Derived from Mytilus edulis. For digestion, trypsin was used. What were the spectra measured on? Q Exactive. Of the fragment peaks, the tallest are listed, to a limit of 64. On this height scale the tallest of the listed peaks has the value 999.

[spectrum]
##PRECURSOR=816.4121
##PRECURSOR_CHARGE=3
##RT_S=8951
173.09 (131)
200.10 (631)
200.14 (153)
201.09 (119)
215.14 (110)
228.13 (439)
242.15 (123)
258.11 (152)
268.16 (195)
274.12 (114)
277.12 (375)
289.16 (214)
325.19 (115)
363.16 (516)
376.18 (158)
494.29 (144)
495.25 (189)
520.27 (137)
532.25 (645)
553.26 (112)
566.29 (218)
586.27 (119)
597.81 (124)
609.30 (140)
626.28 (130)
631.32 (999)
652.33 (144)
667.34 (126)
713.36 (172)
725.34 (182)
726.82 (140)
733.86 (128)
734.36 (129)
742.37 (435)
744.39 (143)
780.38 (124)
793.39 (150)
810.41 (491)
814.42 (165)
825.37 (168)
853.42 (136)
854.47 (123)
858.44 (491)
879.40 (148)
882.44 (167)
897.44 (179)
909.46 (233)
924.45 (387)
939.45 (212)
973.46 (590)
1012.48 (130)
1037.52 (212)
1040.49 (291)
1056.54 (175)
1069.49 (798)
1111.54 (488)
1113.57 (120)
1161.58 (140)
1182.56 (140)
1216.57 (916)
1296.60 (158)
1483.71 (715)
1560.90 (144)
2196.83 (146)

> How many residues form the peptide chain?
Length: 21 residues.

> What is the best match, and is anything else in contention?
AQYIFEVLPGLGWDNLVNENR (confidence 90%)

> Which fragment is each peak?
b2 at 200.10; int(NL-CO) at 200.14; int(NL) at 228.13; int(LPG) at 268.16; int(FE) at 277.12; y2 at 289.16; int(PGLG) at 325.19; b3 at 363.16; int(FEV) at 376.18; y4 at 532.25; int(YIFE) at 553.26; y5 at 631.32; y13-NH3++ at 733.86; y13-NH3++ isotope at 734.36; y13++ at 742.37; y6 at 744.39; parent-H2O+++ at 810.41; y7 at 858.44; y8 at 973.46; y10 at 1216.57; y13 at 1483.71

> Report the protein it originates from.
MACPF domain-containing protein (MEDL_68029, A0A8S3VGB3), residues 39 to 59.

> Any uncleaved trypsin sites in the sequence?
Missed sites: 0.